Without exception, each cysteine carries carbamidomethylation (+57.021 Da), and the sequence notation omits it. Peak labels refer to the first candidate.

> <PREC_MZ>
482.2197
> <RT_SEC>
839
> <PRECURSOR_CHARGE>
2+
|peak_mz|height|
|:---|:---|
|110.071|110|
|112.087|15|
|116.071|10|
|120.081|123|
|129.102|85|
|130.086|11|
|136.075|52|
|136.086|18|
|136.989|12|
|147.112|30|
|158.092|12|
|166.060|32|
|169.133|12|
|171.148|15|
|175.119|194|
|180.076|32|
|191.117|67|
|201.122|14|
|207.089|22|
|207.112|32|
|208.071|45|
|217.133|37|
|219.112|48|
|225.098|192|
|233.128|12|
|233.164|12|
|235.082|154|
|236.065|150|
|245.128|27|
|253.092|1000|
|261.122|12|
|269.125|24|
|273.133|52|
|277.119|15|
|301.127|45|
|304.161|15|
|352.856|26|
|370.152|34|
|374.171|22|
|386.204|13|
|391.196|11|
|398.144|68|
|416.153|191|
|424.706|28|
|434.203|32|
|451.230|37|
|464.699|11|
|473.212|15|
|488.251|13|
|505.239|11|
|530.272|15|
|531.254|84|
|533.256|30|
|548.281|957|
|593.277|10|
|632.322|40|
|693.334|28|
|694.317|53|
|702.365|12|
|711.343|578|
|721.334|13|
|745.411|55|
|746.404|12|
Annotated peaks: 175.119 (y(1) +R) | 304.161 (y(2) +E) | 451.230 (y(3) +F) | 548.281 (y(4) +P) | 711.343 (y(5) +Y) | 424.706 (y(6)++ +H) | 253.092 (b(2) +DH) | 416.153 (b(3) +Y) | 158.092 (y(1)-NH3) | 434.203 (y(3)-NH3) | 530.272 (y(4)-H2O) | 531.254 (y(4)-NH3) | 693.334 (y(5)-H2O) | 694.317 (y(5)-NH3) | 235.082 (b(2)-H2O) | 398.144 (b(3)-H2O) | 225.098 (a(2)) | 473.212 (prec-H2O++) | 217.133 (int(PF-CO)) | 233.128 (int(YP-CO)) | 245.128 (int(PF)) | 261.122 (int(YP)) | 273.133 (int(HY-CO)) | 277.119 (int(FE)) | 301.127 (int(HY)) | 374.171 (int(PFE)) | 110.071 (immonium H) | 112.087 (immonium R-NH3) | 120.081 (immonium F) | 136.075 (immonium Y)
Proposed sequence: DHYPFER, 99%
Calculated monoisotopic mass: 962.4246 Da | Precursor mass error: +0.2 ppm | Order not fixed by the main ion series: none

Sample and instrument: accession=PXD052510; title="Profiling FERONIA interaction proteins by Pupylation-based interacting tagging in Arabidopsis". Organism: Arabidopsis thaliana. Experimental condition: strain: Col-0; extract: anti-FLAG immunoprecipitation of pupylated proteins. The peptides come from proteins digested with trypsin. Peptides were fragmented with HCD and the spectra were recorded on Orbitrap Fusion Lumos.